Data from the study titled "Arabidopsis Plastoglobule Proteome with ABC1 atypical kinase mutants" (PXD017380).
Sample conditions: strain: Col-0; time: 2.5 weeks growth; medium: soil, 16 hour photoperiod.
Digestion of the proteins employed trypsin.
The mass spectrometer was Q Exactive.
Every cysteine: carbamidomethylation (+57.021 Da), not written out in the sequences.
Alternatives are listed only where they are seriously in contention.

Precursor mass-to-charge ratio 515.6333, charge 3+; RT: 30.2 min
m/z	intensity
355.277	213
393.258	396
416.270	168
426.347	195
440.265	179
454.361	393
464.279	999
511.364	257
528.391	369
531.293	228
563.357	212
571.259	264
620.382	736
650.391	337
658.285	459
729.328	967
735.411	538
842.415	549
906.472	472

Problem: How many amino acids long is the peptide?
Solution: 15 amino acid residues.

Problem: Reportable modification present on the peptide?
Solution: No modifications to list.

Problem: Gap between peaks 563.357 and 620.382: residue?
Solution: The residue matching the gap of 57.025 is glycine (G), residue mass 57.021.

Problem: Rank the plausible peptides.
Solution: KILVGQGNDGVAFVK (confidence 99%)

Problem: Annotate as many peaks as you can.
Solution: b3 (355.277), y3 (393.258), b5 (511.364), y5 (563.357), y6 (620.382), y7 (735.411), y9 (906.472)

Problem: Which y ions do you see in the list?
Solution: y3, y5, y6, y7 and y9.

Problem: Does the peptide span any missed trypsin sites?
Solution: The peptide has 1, after K1.

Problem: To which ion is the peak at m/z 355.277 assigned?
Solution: m/z 355.277 = b3; the first 3 residues (KIL), charge 1+.

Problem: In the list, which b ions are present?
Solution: b3 and b5.